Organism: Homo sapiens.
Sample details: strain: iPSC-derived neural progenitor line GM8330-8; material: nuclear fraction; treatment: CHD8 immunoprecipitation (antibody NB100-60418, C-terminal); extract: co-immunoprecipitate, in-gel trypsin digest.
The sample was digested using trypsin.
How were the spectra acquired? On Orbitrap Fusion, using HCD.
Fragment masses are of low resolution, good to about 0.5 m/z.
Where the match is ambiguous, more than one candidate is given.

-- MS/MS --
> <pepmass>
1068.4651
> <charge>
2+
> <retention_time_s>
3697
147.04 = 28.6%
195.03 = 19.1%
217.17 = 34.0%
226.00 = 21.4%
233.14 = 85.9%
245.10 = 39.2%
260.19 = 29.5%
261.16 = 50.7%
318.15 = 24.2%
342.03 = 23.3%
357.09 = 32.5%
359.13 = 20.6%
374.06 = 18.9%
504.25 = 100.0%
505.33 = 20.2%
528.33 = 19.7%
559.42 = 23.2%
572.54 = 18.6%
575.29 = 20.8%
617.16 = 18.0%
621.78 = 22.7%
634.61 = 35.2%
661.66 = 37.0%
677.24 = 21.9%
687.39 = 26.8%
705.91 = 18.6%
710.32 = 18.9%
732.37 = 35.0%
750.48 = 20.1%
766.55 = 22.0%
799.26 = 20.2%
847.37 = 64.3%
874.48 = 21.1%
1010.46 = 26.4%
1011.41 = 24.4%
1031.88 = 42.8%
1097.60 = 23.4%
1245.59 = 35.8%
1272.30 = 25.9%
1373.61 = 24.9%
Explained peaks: y1 +K = 147.04; y2 +I = 260.19; y4 +PF = 504.25; y6 +NN = 732.37; y7 +D = 847.37; y8 +Y = 1010.46; y9 +S = 1097.60; y11 +EM(ox) = 1373.61; y11^2 = 687.39; b2 +FL = 261.16; b3 +G = 318.15; b6-NH3 = 617.16; b8-H2O = 874.48; a2 = 233.14; y4 isotope = 505.33
Proposed sequence: FLGSNDEEM(ox)SYDNNPFIK [99%]
Mods: oxidation on M9; Bonds covered: 10 of 17; Protein: Collagen alpha-1(XI) chain (COL11A1, P12107); Residues whose order the peaks leave open: F1-L2, S4-E7, E8-M9, P15-F16